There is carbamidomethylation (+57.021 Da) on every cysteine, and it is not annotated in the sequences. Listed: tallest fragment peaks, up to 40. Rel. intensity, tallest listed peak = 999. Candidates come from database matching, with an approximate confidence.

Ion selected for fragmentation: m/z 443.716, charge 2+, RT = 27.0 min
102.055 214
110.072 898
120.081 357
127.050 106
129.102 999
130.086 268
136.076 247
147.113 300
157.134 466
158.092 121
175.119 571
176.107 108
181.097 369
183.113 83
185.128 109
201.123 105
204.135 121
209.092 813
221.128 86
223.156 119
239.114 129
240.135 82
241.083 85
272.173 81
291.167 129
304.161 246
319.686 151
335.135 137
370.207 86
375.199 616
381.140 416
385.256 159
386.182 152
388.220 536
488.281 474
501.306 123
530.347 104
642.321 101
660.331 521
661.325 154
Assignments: b2-H2O 209.092, y3 375.199, y1 175.119, y6 660.331, y4 488.281, b4-H2O 381.140, y2 304.161, a1 102.055, y1-NH3 158.092, y6-H2O 642.321
Peptide call: EPGDLAER - very high, 99%
Mods: none | Elemental formula: C36H59N11O15 | Matched intensity: 37% | Bonds covered: 5 of 7 | Source protein: AP-4 complex accessory subunit Tepsin (TEPSIN, Q96N21) | Protein positions: 227-234 | Organism: Homo sapiens | Order taken from the database: E1-P2, G3-D4

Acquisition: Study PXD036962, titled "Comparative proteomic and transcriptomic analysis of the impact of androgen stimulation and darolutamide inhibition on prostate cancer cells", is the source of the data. The material is from Homo sapiens. Sample conditions: strain: VCaP; material: prostate cancer cell line. Digestion enzyme: trypsin. Run on Q Exactive Plus, fragmented with HCD.